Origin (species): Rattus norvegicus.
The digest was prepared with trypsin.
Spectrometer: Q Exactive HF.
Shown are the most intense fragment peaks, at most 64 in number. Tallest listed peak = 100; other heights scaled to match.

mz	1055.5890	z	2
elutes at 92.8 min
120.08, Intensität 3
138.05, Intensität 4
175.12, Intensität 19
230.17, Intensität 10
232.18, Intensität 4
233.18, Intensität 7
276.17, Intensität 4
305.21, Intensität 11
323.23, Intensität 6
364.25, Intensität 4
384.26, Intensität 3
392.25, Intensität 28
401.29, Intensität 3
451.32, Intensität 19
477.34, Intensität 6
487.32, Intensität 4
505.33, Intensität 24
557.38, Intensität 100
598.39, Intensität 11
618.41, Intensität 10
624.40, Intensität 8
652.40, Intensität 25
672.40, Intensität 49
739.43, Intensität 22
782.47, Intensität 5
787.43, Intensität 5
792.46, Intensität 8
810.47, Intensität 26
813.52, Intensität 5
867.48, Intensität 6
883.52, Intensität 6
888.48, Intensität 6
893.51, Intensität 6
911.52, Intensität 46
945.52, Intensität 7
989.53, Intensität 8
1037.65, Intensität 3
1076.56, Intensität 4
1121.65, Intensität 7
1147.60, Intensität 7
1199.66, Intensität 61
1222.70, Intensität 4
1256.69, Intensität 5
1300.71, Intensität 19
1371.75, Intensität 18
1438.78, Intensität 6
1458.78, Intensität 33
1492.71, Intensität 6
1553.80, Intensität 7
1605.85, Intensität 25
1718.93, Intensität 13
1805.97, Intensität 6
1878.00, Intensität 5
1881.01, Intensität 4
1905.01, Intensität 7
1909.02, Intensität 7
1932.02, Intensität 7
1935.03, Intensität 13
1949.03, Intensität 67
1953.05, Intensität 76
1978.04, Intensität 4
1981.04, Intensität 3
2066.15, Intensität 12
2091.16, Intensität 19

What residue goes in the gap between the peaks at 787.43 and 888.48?
Observed difference: 101.05. Matching residue: threonine (T). Residue mass: 101.05.

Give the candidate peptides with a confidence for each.
(+304.21)-SLFSATPLTTDDGVLLR
ID confidence: almost certain

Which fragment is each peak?
557.38 [y5], 1199.66 [y11], 672.40 [y6], 911.52 [b6], 1458.78 [y14], 392.25 [b1], 810.47 [b5], 1605.85 [y15], 652.40 [b3], 505.33 [b2], 739.43 [b4], 175.12 [y1], 1300.71 [y12], 1371.75 [y13], 1718.93 [y16], 305.21 [cleaved tag], 624.40 [a3], 989.53 [y9], 792.46 [b5-H2O], 1553.80 [b12], 1121.65 [b8], 477.34 [a2], 893.51 [b6-H2O], 1438.78 [b11], 888.48 [y8], 883.52 [a6], 782.47 [a5], 787.43 [y7], 487.32 [b2-H2O], 1222.70 [b9], 364.25 [a1], 120.08 [immonium F], 384.26 [y3-NH3], 401.29 [y3]

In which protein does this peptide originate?
Dual E2 ubiquitin-conjugating enzyme/E3 ubiquitin-protein ligase BIRC6 (Birc6, A0A0G2JZ53), residues 4310 to 4326.

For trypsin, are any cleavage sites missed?
No, none.